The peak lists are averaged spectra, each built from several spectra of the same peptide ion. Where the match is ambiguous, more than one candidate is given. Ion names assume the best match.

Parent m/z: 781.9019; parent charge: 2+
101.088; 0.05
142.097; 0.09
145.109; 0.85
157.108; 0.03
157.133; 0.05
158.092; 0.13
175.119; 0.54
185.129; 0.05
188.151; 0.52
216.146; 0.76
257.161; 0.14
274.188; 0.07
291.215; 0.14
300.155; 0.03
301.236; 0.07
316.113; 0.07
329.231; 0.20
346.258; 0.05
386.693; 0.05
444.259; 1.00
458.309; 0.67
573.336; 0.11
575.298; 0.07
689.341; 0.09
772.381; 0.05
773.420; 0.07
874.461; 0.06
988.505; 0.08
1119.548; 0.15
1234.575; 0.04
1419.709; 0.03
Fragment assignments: y1 (175.119) | y2 (274.188) | y4 (458.309) | y5 (573.336) | y7 (773.420) | y8 (874.461) | y9 (988.505) | y10 (1119.548) | y11 (1234.575) | b1 (216.146) | b2 (329.231) | b3 (444.259) | b4 (575.298) | b5 (689.341) | y1-H2O (157.108) | y1-NH3 (158.092) | y2-NH3 (257.161) | b6-H2O (772.381) | a1 (188.151) | a2 (301.236) | int. AI-CO (157.133) | int. AI (185.129) | int. DAI (300.155) | int. AED (316.113) | intact tag (145.109)
Best candidate: [+144.1021]-ALDMNTAEDAIVR (confidence 0.99)
Modifications: an iTRAQ 4-plex tag on the N-terminus; Calculated monoisotopic mass: 1561.7892 Da; Cleavages seen: 10 of 12; Order taken from the database: A7-E8, A10-I11

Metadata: The sample analysed here came from Arabidopsis thaliana. Fragmented by HCD.